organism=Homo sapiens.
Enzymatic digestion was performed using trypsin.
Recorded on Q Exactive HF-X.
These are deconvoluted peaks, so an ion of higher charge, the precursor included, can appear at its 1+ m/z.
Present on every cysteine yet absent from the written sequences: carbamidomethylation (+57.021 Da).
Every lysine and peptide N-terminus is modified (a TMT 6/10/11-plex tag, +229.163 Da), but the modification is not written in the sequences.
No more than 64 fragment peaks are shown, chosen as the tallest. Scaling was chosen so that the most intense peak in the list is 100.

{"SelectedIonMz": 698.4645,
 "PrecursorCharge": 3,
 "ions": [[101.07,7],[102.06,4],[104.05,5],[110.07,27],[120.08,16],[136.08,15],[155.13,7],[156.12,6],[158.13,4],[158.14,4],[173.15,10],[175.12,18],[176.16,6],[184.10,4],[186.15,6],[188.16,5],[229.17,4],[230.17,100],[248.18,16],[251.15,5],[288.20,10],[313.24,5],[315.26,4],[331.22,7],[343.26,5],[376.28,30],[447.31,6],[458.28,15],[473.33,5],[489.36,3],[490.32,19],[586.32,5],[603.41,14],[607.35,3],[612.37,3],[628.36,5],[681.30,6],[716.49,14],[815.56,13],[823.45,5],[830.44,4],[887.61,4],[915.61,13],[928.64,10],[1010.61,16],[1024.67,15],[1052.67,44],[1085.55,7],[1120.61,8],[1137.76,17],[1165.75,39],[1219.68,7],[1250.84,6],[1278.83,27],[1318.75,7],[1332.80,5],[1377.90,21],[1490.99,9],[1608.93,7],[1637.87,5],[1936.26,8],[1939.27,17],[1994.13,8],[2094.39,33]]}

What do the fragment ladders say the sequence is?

A precursor at m/z 698.4645 with charge 3+ means a neutral mass of 2092.372 Da.

Take water plus a proton (19.018) as the start and read the y series from the C-terminus:
y1 376.28: +357.26 = K(+229.16)
y2 490.32: +114.04 = N
y3 603.41: +113.09 = L/I
y4 716.49: +113.08 = L/I
y5 815.56: +99.07 = V
y6 928.64: +113.08 = L/I
Mass difference, last y ion to MH+: 1164.74 = an unresolved gap

The b series is read from the N-terminus and starts from a proton (1.007):
b1 331.22: +330.21 = T with the terminal +229.16
b? 915.61: +584.39 = an unresolved gap
b? 1052.67: +137.06 = H
b? 1165.75: +113.08 = L/I
b? 1278.83: +113.08 = L/I
b? 1377.90: +99.07 = V
b? 1490.99: +113.09 = L/I
Step from the last b ion to MH+ less water: 584.38 = an unresolved gap

What the steps support is T<584.39>HLLVLLNK; they leave the rest open. Leu and Ile weigh the same, so both are written L.

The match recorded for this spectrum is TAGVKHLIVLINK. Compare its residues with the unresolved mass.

The gap of 584.39 is AGVK[TMT6plex], calculated 584.385.
Whole peptide: calculated 2092.370 Da, measured 2092.372.

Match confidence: secure, 99%
Peak annotations:
ion	m/z
y1	376.28
y2	490.32
y3	603.41
y4	716.49
y5	815.56
y6	928.64
b1	331.22
b5	915.61
b6	1052.67
b7	1165.75
b8	1278.83
b9	1377.90
b10	1490.99
a5	887.61
a6	1024.67
a7	1137.76
a8	1250.84
immonium H	110.07
whole tag	230.17